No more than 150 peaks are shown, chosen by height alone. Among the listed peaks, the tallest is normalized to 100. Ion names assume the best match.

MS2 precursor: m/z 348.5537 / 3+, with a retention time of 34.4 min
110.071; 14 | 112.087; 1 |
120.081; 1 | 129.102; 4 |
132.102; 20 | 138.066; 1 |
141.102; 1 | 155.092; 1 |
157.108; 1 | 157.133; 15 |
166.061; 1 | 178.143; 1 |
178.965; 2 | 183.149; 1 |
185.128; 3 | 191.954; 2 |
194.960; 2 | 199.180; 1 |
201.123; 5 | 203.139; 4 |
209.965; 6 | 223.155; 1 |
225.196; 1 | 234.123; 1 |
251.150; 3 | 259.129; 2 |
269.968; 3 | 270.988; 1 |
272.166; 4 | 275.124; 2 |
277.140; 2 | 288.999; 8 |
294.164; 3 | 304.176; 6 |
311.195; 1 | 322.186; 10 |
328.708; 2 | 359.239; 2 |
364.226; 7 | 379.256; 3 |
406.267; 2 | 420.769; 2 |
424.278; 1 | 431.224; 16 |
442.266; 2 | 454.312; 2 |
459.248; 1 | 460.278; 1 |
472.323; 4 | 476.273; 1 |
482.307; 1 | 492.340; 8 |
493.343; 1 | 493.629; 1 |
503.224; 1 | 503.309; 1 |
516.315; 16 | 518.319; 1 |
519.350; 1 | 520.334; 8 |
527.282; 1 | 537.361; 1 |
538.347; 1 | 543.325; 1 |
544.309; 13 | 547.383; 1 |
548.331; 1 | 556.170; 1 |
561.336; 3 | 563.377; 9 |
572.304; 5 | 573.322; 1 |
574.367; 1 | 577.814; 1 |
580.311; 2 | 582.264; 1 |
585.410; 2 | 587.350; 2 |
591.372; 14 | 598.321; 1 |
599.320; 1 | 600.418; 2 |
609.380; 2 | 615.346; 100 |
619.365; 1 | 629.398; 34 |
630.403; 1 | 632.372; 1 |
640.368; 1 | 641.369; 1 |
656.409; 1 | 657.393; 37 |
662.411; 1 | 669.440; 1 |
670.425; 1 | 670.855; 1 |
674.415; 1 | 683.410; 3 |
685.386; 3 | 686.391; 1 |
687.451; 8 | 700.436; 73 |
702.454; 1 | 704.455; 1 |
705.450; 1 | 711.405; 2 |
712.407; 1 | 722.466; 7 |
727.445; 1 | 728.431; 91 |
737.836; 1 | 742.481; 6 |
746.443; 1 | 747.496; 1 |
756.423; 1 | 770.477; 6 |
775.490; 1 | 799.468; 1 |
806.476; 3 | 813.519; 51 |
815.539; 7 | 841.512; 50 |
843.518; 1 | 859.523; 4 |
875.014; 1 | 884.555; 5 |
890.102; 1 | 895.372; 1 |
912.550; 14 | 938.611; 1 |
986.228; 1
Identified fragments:
imm. H 110.071
imm. R-NH3 112.087
y1 132.102
a2 157.133
b2 185.128
y2 203.139
int. LH-CO 223.155
int. LH 251.150
int. HH 275.124
b3-H2O 304.176
b3 322.186
int. HHR 431.224
int. RILA 454.312
b4 459.248
int. HRIL 520.334
int. LHHR 544.309
y5 585.410
a5 587.350
b5-NH3 598.321
b5-NH3 13C 599.320
b5 615.346
a6 700.436
b6-NH3 711.405
b6-NH3 13C 712.407
y6 722.466
b6 728.431
a7 813.519
b7 841.512
y7 859.523
a8 884.555
b8 912.550
Putative peptide: ALHHRILAL [almost certain, 99%]
Mods: none
Elemental formula: C48H82N16O10
Error: -0.7 ppm
Share of listed intensity explained: 66%
Bonds covered: 7 of 8
Species: Homo sapiens
Precursor neutral mass: 1042.639 Da
Residues the ladder does not order: A1-L2

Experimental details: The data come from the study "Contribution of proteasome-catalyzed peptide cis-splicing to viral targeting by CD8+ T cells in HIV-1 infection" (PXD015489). Source organism: Homo sapiens. The study asks whether proteasome-catalyzed peptide cis-splicing generates HLA class I-bound HIV-1 epitopes on infected cells. HLA-I peptides were immunoprecipitated from HIV-1-infected and uninfected human cell lines (C8166 T cells and CD4.221 single HLA allele transfectants) and sequenced de novo by LC-MS/MS to find spliced viral peptides. Experimental condition: strain: C8166; material: T cell line cells; treatment: uninfected; extract: HLA class I-bound peptides (W6/32 immunoprecipitation). The experiment did not involve protease digestion of the sample. The measurements were made on Orbitrap Fusion Lumos.